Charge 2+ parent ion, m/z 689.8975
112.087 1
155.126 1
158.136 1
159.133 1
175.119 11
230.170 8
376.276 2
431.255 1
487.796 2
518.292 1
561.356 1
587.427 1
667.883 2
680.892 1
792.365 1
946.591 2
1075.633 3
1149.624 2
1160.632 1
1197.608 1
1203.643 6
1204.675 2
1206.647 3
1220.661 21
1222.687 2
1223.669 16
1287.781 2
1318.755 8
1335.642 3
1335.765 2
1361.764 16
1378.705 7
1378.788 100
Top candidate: (tmt)-K(tmt)C(cam)NLTER
Reliability: 0.90
Mods: a TMT 6/10/11-plex tag on the N-terminus, a TMT 6/10/11-plex tag on K1 and carbamidomethylation on C2 | Formula: C52[13C]8H105N15[15N]2O17S | Mass error: +0.0 ppm | Share of listed intensity explained: 57%
Assigned peaks:
  175.119 y(1)
  518.292 y(4)
  792.365 y(6)
  587.427 b(1)
  487.796 b(4)²⁺
  1075.633 b(5)
  1204.675 b(6)
  680.892 parent-H2O²⁺
  1378.788 parent
  112.087 imm(R-NH3)
  230.170 cleaved tag

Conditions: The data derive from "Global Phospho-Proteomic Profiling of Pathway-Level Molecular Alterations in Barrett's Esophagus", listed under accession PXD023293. The biological source of the sample is Homo sapiens. Experimental condition: material: esophageal biopsy; multiplexed: Barrett's esophagus, paired adjacent normal and non-Barrett's control biopsies. Proteins were digested with trypsin. Spectra from Q Exactive HF-X. Where isotope peaks gave a fragment's charge, it was converted to its singly charged m/z.